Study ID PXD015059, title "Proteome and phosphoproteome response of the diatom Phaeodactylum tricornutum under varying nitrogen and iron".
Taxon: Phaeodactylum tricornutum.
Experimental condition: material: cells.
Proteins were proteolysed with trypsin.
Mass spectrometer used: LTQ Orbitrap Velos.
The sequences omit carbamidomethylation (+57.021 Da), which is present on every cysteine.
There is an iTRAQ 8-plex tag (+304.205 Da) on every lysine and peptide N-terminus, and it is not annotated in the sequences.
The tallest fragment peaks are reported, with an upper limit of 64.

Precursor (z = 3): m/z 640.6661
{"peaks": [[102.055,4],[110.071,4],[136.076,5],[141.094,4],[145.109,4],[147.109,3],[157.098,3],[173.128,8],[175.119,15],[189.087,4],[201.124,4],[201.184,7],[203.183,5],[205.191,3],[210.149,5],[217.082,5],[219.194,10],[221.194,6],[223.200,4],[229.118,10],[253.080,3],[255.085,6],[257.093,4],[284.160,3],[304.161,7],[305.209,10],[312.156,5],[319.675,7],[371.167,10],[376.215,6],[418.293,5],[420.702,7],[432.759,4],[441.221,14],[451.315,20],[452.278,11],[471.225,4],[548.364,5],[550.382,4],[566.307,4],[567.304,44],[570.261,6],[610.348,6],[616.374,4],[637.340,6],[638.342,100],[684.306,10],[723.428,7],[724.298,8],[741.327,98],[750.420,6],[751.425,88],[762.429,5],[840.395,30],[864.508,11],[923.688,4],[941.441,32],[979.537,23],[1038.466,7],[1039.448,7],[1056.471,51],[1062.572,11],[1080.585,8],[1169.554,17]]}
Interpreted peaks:
102.055: E immonium
110.071: H immonium
157.098: int(VG)
173.128: int(TV-28)
175.119: y1
189.087: int(DT-28)
201.124: int(TV)
217.082: int(DT)
229.118: int(LD)
304.161: y2
371.167: y6^2
420.702: y7^2
441.221: y3
452.278: b1
471.225: y8^2
567.304: b2
570.261: y4
610.348: a3
638.342: b3
684.306: y5
723.428: a4
724.298: y6-17
741.327: y6
751.425: b4
840.395: y7
864.508: b5
941.441: y8
979.537: b6
1038.466: y9-18
1039.448: y9-17
1056.471: y9
1062.572: b7-18
1080.585: b7
1169.554: y10
Suggested sequence: FDALLDTVGNEHER
How sure: confident, 99%
Modified residues: only the fixed ones
Formula: C76[13C]7H130N23[15N]O28
Source protein: Thioredoxin domain-containing protein (PHATRDRAFT_49153, B7G9N6)
Protein positions: 393-406
Taxon: Phaeodactylum tricornutum
Measured neutral mass: 1918.976 Da
Order not fixed by the main ion series: none